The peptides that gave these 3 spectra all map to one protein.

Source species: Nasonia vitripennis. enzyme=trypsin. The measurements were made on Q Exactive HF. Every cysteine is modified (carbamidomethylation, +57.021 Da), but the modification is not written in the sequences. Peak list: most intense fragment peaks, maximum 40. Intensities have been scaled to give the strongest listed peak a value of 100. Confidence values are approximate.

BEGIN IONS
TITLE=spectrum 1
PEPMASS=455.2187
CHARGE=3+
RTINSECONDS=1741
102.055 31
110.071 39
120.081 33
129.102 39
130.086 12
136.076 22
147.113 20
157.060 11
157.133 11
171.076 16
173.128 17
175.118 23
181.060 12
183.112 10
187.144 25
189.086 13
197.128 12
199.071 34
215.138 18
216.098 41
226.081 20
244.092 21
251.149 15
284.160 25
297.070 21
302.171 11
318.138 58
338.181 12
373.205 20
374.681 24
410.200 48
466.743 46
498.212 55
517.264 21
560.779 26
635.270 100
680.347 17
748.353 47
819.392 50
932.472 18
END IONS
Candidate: NESTLAIHCYR
Reliability: confident, 99%
Peak annotations: Imm-E 102.055 | Imm-H 110.071 | Imm-Y 136.076 | internal ST-H2O 171.076 | y1 175.118 | internal TL-CO 187.144 | internal ST 189.086 | internal TL-H2O 197.128 | internal TL 215.138 | a2 216.098 | b2-H2O 226.081 | b2 244.092 | internal IH 251.149 | internal STL-H2O 284.160 | internal STL 302.171 | y4 2+ 318.138 | y2 338.181 | internal STLA 373.205 | y5 2+ 374.681 | y6 2+ 410.200 | y7 2+ 466.743 | y3 498.212 | y8 2+ 517.264 | y9 2+ 560.779 | y4 635.270 | y5 748.353 | y6 819.392 | y7 932.472

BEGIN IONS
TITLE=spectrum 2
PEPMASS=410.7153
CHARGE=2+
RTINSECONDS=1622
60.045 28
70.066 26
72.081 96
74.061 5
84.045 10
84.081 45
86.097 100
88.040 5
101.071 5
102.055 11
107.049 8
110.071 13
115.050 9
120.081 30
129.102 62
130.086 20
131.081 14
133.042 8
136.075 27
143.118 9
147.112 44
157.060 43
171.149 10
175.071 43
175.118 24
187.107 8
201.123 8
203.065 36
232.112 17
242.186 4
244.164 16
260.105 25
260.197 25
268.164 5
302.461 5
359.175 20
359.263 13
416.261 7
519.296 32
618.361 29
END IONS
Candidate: SDVCVLK
Reliability: confident, 99%
Peak annotations: a1 60.045 | Imm-V 72.081 | Imm-K-NH3 84.081 | Imm-L/I 86.097 | Imm-D 88.040 | y1-H2O 129.102 | y1-NH3 130.086 | Imm-C(cam) 133.042 | y1 147.112 | a2 175.071 | b2 203.065 | internal VC-CO 232.112 | y2-H2O 242.186 | internal VC 260.105 | y2 260.197 | internal VCV 359.175 | y3 359.263 | y4 519.296 | y5 618.361

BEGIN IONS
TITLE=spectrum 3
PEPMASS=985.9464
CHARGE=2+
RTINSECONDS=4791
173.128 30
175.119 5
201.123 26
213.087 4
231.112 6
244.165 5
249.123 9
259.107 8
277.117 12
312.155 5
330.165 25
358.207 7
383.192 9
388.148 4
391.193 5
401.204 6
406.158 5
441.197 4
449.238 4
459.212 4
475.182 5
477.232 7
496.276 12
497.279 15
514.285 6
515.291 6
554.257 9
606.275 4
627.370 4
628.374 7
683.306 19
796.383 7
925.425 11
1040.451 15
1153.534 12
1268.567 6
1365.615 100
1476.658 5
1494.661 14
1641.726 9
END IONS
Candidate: SIEFEPDIDELEYSER
Reliability: confident, 99%
Peak annotations: a2 173.128 | y1 175.119 | b2 201.123 | internal PD 213.087 | internal EF-CO 249.123 | internal EF-H2O 259.107 | internal EF 277.117 | b3-H2O 312.155 | b3 330.165 | internal EFE-H2O 388.148 | y3 391.193 | internal EFE 406.158 | internal PDID 441.197 | a4 449.238 | b4 477.232 | y4 554.257 | b5 606.275 | y6 796.383 | y7 925.425 | y8 1040.451 | y9 1153.534 | y10 1268.567 | y11 1365.615 | y12-H2O 1476.658 | y12 1494.661 | y13 1641.726

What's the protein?
peptidylprolyl isomerase (100679156, A0A7M7H695).

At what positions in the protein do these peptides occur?
SDVCVLK (72-78), SIEFEPDIDELEYSER (159-174), NESTLAIHCYR (192-202).

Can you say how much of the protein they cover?
Covered residues: 34/383 (9%).